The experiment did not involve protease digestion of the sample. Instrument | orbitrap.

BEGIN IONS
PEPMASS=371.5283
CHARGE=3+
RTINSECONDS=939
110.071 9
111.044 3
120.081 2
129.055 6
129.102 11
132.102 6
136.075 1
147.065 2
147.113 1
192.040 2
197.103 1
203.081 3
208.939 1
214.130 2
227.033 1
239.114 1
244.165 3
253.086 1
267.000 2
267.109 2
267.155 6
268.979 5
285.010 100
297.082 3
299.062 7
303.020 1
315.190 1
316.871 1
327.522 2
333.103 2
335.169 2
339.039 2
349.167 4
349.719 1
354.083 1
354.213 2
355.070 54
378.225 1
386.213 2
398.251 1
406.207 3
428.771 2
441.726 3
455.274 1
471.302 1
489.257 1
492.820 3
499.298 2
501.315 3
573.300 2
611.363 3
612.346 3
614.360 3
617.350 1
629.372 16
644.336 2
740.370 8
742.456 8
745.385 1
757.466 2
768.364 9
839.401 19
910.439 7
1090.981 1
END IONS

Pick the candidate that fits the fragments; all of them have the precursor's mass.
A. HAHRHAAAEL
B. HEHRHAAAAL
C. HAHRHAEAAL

B, HEHRHAAAAL. Series b and y, matched ions: 1 for A, 6 for B and 3 for C.

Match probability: 99%
Fragment assignments: y(1) at 132.10 | b(2) at 267.11 | b(5)^2 at 349.17 | b(6) at 768.36 | b(7) at 839.40 | b(8) at 910.44 | a(2) at 239.11 | a(6) at 740.37 | Imm-H at 110.07